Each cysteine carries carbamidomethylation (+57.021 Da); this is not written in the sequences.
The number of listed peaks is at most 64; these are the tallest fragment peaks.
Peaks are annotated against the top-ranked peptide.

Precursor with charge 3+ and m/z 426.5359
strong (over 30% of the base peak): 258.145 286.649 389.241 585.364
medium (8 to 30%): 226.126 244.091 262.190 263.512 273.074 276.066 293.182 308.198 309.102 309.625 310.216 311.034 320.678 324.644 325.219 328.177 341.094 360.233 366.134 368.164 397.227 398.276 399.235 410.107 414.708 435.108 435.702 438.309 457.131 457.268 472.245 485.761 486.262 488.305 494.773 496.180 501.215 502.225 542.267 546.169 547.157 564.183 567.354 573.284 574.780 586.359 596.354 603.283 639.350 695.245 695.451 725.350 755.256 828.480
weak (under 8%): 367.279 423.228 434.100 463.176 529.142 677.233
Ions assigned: y3 at 389.241; y4 at 488.305; y5 at 585.364; y5++ at 293.182; y7 at 828.480; y9++ at 574.780; y2-H2O at 258.145; y5-H2O at 567.354; y6-H2O at 695.451; y8-H2O++ at 485.761; internal KPVL at 438.309; internal CDKP at 501.215
Possible sequences:
* ECCDKPVLEK - 0.99
Formula: C52H88N14O19S2
Calculated mass: 1276.5792 Da
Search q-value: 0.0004
Neutral mass: 1276.586 Da
Residues the ladder does not order: D4-K5, L8-K10

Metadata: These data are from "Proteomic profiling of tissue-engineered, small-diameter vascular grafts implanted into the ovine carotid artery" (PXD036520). The sample under study is from Ovis aries. Protease for the digest: trypsin. Note that the instrument was timsTOF Pro.